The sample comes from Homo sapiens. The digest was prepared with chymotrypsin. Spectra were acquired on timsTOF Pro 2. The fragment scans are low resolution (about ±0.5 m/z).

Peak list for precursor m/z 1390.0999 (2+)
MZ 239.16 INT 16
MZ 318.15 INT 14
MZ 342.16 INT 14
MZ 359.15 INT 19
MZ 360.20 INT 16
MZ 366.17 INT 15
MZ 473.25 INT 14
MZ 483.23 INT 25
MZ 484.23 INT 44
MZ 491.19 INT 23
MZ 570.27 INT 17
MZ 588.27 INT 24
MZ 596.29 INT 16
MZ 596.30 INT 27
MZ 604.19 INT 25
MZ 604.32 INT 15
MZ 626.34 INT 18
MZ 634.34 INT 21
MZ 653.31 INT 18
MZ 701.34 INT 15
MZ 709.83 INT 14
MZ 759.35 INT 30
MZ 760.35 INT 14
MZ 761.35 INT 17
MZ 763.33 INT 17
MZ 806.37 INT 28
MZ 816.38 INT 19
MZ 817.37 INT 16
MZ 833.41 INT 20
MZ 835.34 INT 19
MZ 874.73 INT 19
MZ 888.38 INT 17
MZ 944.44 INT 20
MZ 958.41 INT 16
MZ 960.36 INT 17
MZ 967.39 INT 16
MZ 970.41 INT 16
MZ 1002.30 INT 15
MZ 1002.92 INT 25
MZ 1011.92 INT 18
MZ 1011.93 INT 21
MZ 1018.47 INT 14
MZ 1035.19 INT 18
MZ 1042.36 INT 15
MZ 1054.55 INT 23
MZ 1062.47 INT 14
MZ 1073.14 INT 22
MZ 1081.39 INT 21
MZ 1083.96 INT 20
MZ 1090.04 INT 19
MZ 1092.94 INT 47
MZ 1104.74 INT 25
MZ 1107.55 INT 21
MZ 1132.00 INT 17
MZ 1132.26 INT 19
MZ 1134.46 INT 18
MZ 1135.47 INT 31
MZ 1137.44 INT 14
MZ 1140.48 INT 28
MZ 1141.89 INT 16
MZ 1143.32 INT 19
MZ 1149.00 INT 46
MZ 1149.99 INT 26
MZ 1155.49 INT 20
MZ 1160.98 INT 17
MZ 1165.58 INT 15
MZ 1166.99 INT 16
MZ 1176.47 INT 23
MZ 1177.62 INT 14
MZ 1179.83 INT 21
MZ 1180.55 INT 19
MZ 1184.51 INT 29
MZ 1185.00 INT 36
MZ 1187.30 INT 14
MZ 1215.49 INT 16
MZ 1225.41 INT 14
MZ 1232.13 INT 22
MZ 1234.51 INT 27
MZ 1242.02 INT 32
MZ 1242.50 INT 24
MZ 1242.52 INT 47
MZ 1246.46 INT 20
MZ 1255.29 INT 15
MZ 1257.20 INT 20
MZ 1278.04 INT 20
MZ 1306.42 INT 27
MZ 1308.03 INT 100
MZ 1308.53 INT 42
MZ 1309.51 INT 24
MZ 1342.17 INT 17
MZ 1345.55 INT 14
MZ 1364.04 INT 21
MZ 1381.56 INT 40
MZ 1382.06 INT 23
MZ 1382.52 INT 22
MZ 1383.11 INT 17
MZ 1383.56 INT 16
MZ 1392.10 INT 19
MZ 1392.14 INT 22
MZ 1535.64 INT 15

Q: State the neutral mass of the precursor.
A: Computed: 2778.185 Da. Method: (m/z − 1.00728) × 2.

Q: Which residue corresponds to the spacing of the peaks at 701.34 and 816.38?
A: gap=115.04; residue=aspartate (D); residue mass=115.03

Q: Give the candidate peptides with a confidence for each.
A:
* ETLEDIDKNGDGFVDQDEYIADMF 0.98

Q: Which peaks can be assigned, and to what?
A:
b4: 473.25
y4: 483.23
b5-H2O: 570.27
b5: 588.27
y5: 596.30
b6: 701.34
y6: 759.35
y6 M+1: 760.35
b7: 816.38
y7: 888.38
b8: 944.44
b19++: 1092.94
b20++: 1149.00
b21++: 1185.00
b22++: 1242.52
y10: 1246.46
b23++: 1308.03
y11: 1345.55